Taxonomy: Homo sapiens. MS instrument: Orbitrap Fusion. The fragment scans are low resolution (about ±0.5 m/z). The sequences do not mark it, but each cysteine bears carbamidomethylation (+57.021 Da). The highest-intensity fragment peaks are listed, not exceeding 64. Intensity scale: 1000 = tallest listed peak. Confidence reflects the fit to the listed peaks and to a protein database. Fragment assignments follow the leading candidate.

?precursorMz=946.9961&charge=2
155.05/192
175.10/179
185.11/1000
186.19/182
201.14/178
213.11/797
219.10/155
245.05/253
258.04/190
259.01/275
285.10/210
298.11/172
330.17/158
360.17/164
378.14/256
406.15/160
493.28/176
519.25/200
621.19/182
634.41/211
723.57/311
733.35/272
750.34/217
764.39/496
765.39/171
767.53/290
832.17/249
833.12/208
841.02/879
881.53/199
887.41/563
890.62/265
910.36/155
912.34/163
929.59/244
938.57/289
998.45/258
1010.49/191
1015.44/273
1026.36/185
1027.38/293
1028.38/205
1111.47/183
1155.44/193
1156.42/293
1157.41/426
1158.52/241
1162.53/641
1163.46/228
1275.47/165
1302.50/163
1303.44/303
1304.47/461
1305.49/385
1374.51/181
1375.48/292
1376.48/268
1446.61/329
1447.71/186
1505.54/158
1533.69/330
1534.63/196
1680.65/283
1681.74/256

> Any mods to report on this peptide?
Yes. The peptide carries the following: a heavy SILAC label on K15 and a heavy SILAC label on K16.

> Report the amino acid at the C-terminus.
K = lysine.

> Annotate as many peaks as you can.
155.05 y1 | 185.11 a2 | 213.11 b2 | 360.17 b3 | 378.14 y3 | 493.28 y4 | 723.57 y12 2+ | 733.35 y6-NH3 | 750.34 y6 | 767.53 y13 2+ | 841.02 y14 2+ | 881.53 y15-H2O 2+ | 887.41 y7 | 890.62 y15 2+ | 998.45 y8-NH3 | 1015.44 y8 | 1162.53 y9 | 1163.46 y9 isotope | 1275.47 y10 | 1446.61 y12 | 1447.71 y12 isotope | 1533.69 y13 | 1534.63 y13 isotope | 1680.65 y14 | 1681.74 y14 isotope

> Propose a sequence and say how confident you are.
IVFSGNLFQHQEDSK(+8)K(+8)
Reliability: 99%
Competing matches: -

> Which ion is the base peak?
The peak at m/z 185.11 is assigned to a2, which represents the first 2 residues (IV), charge 1+, minus CO.

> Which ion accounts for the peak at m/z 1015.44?
The peak at m/z 1015.44 is y8: the last 8 residues (QHQEDSKK), charge 1+.